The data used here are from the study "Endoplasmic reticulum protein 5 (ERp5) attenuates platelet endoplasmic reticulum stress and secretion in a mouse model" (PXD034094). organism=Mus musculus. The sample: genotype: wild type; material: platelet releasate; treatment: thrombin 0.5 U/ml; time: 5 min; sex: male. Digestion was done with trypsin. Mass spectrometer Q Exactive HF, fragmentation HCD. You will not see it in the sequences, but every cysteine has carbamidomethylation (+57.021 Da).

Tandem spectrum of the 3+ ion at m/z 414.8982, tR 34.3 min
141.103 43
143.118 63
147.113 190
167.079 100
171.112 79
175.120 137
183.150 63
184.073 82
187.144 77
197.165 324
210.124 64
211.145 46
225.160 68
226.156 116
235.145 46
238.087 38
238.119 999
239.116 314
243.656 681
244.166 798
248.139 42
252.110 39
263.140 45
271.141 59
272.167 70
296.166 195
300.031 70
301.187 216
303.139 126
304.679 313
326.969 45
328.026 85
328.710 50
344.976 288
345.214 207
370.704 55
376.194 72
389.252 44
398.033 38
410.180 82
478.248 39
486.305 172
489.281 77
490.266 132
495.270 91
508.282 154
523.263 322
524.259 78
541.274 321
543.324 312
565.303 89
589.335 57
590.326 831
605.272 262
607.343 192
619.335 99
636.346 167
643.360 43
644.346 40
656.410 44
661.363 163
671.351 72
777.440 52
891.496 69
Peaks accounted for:
- y1, 147.113
- a2, 187.144
- y2-H2O, 226.156
- y2, 244.166
- y3, 345.214
- int. THNG, 410.180
- y4-H2O, 490.266
- a5, 495.270
- y4, 508.282
- b5, 523.263
- y10 2+, 565.303
- y5-H2O, 589.335
- y5-NH3, 590.326
- y5, 607.343
- b6, 636.346
- y8, 891.496
Matches:
  ITHNGIVYTPK 0.99
Chemical formula: C57H91N15O16
Monoisotopic mass: 1241.6768 Da
Mass error: -3.3 ppm
Explained intensity: 35%
Source protein: Pregnancy zone protein (Pzp, Q61838)
Position in protein: 648-658
Measured neutral mass: 1241.673 Da
Peptide ends: one end was not made by the enzyme
Order not fixed by the main ion series: T2-H3, N4-G5